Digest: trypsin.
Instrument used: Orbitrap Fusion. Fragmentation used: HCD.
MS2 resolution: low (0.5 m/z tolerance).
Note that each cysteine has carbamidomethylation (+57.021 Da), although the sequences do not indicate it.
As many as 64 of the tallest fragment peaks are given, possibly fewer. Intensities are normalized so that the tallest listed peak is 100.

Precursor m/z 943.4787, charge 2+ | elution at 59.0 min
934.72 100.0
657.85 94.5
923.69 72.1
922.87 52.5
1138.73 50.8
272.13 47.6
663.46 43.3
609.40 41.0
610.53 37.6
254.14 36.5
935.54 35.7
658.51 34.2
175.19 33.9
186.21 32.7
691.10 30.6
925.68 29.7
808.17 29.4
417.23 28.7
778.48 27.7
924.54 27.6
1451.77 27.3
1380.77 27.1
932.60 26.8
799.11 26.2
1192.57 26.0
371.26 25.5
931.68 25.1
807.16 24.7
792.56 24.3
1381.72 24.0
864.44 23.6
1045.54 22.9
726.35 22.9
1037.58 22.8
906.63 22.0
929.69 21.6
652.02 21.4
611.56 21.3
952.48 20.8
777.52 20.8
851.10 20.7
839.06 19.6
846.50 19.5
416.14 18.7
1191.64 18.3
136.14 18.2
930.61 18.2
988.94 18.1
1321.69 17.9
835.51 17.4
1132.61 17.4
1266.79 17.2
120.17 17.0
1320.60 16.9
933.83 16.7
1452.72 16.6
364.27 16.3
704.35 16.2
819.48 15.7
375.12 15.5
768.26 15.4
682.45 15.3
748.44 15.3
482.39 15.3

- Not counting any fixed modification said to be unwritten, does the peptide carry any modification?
  No modification to report.

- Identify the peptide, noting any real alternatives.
  ASLYANQTMKDFVIER
Certainty: 99%

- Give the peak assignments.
  175.19 (y1), 663.46 (y5), 778.48 (y6), 906.63 (y7), 1037.58 (y8), 1138.73 (y9), 1266.79 (y10), 1380.77 (y11), 691.10 (y11++), 808.17 (y13++), 864.44 (y14++), 272.13 (b3), 748.44 (b7), 799.11 (y13-H2O++), 254.14 (b3-H2O), 952.48 (a9), 417.23 (b4-H2O or y3), 1451.77 (y12 or b13-H2O), 934.72 (precursor-H2O++), 120.17 (Imm-F), 136.14 (Imm-Y), 1381.72 (y11 M+1)